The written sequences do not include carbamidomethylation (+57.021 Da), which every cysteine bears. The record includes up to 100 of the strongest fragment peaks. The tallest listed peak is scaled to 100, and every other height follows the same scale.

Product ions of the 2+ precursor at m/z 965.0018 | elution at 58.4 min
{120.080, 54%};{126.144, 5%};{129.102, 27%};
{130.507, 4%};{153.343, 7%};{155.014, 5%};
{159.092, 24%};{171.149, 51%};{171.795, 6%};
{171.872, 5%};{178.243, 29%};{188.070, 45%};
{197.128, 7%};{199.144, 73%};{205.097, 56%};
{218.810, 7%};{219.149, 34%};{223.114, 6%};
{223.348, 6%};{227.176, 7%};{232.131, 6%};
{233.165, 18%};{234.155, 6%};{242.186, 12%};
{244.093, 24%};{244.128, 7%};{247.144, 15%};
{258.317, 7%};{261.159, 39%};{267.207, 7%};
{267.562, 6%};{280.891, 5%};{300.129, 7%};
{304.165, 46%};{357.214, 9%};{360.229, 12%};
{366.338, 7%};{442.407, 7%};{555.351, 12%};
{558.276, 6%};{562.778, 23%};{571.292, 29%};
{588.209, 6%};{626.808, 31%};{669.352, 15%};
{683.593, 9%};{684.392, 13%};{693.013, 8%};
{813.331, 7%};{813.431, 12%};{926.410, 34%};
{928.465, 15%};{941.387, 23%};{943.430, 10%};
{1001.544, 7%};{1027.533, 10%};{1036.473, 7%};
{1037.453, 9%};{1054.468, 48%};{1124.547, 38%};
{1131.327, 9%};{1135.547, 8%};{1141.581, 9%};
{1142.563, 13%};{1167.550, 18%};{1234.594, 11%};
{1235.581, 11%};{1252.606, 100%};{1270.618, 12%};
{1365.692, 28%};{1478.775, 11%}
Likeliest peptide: no reliable match
Observed mass: 1927.989 Da

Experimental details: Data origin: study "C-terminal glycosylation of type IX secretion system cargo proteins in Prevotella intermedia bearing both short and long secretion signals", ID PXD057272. Taxonomy: Prevotella intermedia ATCC 25611 = DSM 20706. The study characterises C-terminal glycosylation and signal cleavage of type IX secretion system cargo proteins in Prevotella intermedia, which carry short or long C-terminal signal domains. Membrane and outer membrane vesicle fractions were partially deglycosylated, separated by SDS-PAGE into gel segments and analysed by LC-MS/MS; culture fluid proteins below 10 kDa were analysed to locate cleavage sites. Sample conditions: strain: ATCC 25611; medium: brain-heart infusion and tryptic soy broth with hemin, vitamin K and cysteine; time: 24 h growth. The digestion used trypsin. Tandem mass spectra were obtained on Orbitrap Fusion Lumos.